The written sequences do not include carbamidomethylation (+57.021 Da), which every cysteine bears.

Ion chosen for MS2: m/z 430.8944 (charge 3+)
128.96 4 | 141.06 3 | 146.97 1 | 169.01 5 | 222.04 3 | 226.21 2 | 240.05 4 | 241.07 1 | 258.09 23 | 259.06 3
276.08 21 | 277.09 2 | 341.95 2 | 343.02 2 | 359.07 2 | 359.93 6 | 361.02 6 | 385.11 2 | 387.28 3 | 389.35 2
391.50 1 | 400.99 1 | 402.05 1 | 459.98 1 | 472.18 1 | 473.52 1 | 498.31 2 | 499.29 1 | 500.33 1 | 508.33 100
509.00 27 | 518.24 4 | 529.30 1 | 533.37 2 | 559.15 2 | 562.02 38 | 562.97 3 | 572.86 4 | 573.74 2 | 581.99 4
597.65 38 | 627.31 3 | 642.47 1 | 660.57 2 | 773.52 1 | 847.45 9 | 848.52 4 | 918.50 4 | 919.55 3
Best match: PAGYEILRDEK
Reliability: almost certain
Not ruled out: none in contention
Mods: none; Molecular formula: C57H91N15O19; Error: -0.2 ppm; Protein: Zona pellucida glycoprotein 1 (ZP1, A0A8V0Z7G6); Position in protein: 170-180; Taxon: Gallus gallus; Neutral mass: 1289.661 Da
Matched peaks: y2+ 276.08, y6++ 387.28, y8++ 533.37, y9++ 562.02, y10++ 597.65, b2+ 169.01, b5+ 518.24, b9++ 508.33, b10++ 572.86, y1-H2O+ 128.96, y2-H2O+ 258.09, a2+ 141.06

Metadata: Sample origin: Gallus gallus. The study asks how the proteome of the hen egg vitelline membrane changes during 28 days of egg storage at 4 °C and at 20 °C. Membranes from freshly laid eggs and from stored eggs were pooled (six pools of four eggs per condition) and analysed by label-free GeLC-MS/MS in technical triplicate. Recorded for this sample: strain: Lohmann Tradition laying hens; material: egg vitelline membrane; time: 28 days storage; treatment: storage at 4 °C. The proteins were cleaved with trypsin. Instrument used: LTQ Orbitrap Velos. MS2 resolution: low (0.5 m/z tolerance).